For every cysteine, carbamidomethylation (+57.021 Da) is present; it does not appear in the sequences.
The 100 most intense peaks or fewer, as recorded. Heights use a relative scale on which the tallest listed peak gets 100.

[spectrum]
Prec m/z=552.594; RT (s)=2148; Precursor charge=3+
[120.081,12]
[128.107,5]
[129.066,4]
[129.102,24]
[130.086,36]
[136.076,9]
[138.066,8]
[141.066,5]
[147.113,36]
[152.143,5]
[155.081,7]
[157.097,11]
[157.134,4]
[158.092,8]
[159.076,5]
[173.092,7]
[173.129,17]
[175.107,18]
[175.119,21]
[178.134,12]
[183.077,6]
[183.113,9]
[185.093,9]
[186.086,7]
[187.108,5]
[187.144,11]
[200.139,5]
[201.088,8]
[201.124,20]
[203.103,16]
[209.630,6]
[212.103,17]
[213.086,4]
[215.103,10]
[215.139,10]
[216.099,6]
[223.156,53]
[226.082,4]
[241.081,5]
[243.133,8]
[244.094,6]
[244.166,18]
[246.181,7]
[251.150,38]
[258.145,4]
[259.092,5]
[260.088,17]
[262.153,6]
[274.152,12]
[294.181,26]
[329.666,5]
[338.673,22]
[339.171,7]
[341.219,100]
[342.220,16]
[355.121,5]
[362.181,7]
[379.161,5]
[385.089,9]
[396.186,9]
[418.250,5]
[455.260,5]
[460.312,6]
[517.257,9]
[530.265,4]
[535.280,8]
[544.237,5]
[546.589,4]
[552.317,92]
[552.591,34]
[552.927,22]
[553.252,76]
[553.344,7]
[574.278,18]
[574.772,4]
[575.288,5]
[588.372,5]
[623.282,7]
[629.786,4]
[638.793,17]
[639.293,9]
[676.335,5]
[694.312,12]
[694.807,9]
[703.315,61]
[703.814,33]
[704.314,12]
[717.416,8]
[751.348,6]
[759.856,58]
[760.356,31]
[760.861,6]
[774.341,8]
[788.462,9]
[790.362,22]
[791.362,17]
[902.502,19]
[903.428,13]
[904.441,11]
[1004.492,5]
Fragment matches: 175.12 y1 +R, 262.15 y2 +S, 418.25 y3 +R, 209.63 y3^2, 274.15 y4^2 +E, 676.34 y5 +E, 338.67 y5^2, 396.19 y6^2 +D, 517.26 y8^2 +LE, 574.28 y9^2 +N, 638.79 y10^2 +E, 703.32 y11^2 +E, 759.86 y12^2 +L, 251.15 b2 +HL, 623.28 b5 +EEN, 158.09 y1-17, 530.27 y4-17, 329.67 y5-18^2, 774.34 y6-17, 629.79 y10-18^2, 694.31 y11-18^2, 751.35 y12-17^2, 362.18 b3-18, 223.16 a2, 546.59 parent-18^3, 552.59 parent^3, 339.17 y5^2+i, 552.93 parent^3+i, 639.29 y10^2+i, 694.81 y11-18^2+i, 703.81 y11^2+i, 704.31 y11^2+2i, 760.36 y12^2+i, 760.86 y12^2+2i
Rank 1: HLEENLEDEERSR
Estimated probability: 99%
Elemental formula: C66H106N22O28 | Monoisotopic mass: 1654.7547 Da | Explained intensity: 38% | Bond coverage: 11 of 12 | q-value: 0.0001 | Observed mass: 1654.760 Da | Residues whose order the peaks leave open: L6-E7

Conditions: The study's record names Caenorhabditis elegans and Homo sapiens. The proteins underwent trypsin digestion. Instrument: Q Exactive HF, HCD.